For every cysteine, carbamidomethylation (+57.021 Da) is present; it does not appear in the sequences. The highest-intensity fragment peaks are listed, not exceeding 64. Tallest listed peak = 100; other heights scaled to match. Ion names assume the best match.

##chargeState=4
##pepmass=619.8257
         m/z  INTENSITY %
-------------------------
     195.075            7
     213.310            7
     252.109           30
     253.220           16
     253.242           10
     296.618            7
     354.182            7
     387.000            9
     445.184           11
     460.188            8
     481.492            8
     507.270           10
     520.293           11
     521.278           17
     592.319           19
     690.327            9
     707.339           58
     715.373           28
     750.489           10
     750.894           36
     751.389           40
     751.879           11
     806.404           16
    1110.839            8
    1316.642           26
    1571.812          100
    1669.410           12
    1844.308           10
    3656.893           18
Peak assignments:
521.28,y5
592.32,y6 +A
707.34,y7 +D
806.40,y8 +V
252.11,b2 +HN
1316.64,b11
715.37,b12(2+) +L
750.89,b13(2+) +A
1571.81,b14 +A
751.39,b13(2+) M+1
Candidate peptides:
  HNPLWIFAAHELAAVVDAAMATK, 90%
Modifications: none; Molecular formula: C114H174N30O30S; Monoisotopic mass: 2475.2733 Da; Precursor error: +0.2 ppm; Intensity explained: 66%; Cleavages seen: 9 of 22; Organism: Nematostella vectensis; Order not shown by the fragments: H1-N2, P3-E11, A19-K23

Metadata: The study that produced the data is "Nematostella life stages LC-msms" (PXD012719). Source species: Nematostella vectensis. Protease used: trypsin. These spectra were measured on Q Exactive. Charge deconvolution was applied to those fragments whose charge was readable.